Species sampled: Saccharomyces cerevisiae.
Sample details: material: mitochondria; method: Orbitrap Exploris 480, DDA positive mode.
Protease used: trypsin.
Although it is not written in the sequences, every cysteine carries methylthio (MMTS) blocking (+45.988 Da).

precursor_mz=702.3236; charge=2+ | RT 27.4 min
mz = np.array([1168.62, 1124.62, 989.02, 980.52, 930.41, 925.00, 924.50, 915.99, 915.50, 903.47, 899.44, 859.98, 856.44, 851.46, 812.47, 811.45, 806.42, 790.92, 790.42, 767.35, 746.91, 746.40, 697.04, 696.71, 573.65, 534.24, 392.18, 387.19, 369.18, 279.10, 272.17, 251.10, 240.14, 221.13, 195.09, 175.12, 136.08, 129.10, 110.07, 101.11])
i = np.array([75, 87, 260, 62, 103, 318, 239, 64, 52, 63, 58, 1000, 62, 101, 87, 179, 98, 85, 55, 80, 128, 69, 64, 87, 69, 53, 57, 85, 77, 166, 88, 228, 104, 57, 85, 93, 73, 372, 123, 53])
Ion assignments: 175.12 (y1); 272.17 (y2); 899.44 (y7); 195.09 (b2); 110.07 (H immonium); 136.08 (Y immonium)
Candidate: GHFYHVFDEPR
Confidence: 90%
PTMs: none; Error: -6.5 ppm; Intensity explained: 10%; Bond coverage: 4 of 10; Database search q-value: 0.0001